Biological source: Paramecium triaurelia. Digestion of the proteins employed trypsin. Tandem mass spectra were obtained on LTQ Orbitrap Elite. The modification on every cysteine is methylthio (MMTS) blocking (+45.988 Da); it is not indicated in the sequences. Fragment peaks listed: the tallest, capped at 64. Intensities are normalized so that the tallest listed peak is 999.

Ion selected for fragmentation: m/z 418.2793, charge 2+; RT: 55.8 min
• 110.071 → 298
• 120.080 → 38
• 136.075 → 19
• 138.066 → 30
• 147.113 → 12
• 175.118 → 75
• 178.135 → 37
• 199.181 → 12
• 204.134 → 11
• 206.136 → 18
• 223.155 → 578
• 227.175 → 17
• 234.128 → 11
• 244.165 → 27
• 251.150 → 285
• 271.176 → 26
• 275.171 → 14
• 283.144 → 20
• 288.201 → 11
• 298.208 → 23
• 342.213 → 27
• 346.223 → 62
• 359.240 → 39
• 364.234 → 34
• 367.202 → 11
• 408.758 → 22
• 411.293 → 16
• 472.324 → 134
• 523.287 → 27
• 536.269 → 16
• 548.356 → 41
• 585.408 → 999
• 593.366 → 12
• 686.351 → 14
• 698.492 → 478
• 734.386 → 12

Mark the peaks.
m/z 175.118: y1 +R
m/z 288.201: y2 +I
m/z 359.240: y3 +A
m/z 472.324: y4 +L
m/z 585.408: y5 +L
m/z 698.492: y6 +I
m/z 251.150: b2 +HI
m/z 364.234: b3 +L
m/z 548.356: b5 +LA
m/z 271.176: y2-NH3
m/z 342.213: y3-NH3
m/z 346.223: b3-H2O
m/z 223.155: a2
m/z 199.181: IL-CO internal
m/z 227.175: IL internal
m/z 411.293: ILLA internal
m/z 110.071: Imm-H

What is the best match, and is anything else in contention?
HILLAIR
Confidence: 98%

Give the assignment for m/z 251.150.
It is b2 at m/z 251.150: the first 2 residues (HI), charge 1+.